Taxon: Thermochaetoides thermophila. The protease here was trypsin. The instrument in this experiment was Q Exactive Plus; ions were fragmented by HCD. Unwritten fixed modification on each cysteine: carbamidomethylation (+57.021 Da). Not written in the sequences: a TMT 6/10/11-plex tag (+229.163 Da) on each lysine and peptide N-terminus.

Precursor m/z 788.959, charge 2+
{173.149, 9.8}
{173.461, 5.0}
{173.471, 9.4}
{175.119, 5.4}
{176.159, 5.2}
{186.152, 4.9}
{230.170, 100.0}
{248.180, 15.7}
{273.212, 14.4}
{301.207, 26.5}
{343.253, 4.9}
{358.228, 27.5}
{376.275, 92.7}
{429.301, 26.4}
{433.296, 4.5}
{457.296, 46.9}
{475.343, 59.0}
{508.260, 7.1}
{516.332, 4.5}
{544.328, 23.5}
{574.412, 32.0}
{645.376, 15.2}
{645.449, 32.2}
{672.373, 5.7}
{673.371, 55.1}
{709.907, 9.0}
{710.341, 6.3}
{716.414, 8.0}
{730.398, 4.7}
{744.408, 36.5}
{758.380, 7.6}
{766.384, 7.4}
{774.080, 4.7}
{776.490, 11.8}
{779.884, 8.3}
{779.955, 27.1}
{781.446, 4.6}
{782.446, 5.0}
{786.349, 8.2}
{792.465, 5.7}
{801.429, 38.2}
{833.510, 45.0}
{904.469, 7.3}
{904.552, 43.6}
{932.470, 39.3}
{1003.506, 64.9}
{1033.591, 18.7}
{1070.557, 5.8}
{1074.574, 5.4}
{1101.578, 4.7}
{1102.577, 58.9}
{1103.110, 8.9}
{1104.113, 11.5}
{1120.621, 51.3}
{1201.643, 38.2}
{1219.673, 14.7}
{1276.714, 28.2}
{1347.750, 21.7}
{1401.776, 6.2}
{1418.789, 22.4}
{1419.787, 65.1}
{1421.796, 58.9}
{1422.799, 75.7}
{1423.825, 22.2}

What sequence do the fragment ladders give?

Given a precursor m/z of 788.959 and a charge of 2+, the neutral mass equals 1575.903 Da.

For the y series, read from the C-terminus and start from water plus a proton (19.018):
y1 376.275: +357.257 = K(+229.16)
y2 475.343: +99.068 = V
y3 574.412: +99.069 = V
y4 645.449: +71.037 = A
y5 776.490: +131.041 = M
y6 833.510: +57.020 = G
y7 904.552: +71.042 = A
y8 1033.591: +129.039 = E
y9 1120.621: +87.030 = S
y 1276.714: +156.093 = perhaps R, or G + V (order unknown)
Gap from the last y ion to MH+: 300.20 = A with the terminal +229.16

b fragments, read from the N-terminus, starting with one proton (1.007):
b1 301.207: +300.200 = A with the terminal +229.16
b2 358.228: +57.021 = G
b3 457.296: +99.068 = V
b4 544.328: +87.032 = S
b5 673.371: +129.043 = E
b6 744.408: +71.037 = A
b7 801.429: +57.021 = G
b8 932.470: +131.041 = M
b9 1003.506: +71.036 = A
b10 1102.577: +99.071 = V
b11 1201.643: +99.066 = V
From the final b ion to the whole peptide (MH+ minus water): 357.26 = K(+229.16)

The sequence assigned to this spectrum is AGVSEAGMAVVK, and its computed mass is 1575.906 Da.

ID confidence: 99%
Fragment assignments: y1 at 376.275, y2 at 475.343, y3 at 574.412, y4 at 645.449, y5 at 776.490, y6 at 833.510, y7 at 904.552, y8 at 1033.591, y9 at 1120.621, y11 at 1276.714, b1 at 301.207, b2 at 358.228, b3 at 457.296, b4 at 544.328, b5 at 673.371, b6 at 744.408, b7 at 801.429, b8 at 932.470, b9 at 1003.506, b10 at 1102.577, b11 at 1201.643, a1 at 273.212, a3 at 429.301, a4 at 516.332, a5 at 645.376, a6 at 716.414, a8 at 904.469, a10 at 1074.574, p-H2O 2+ at 779.955, whole tag at 230.170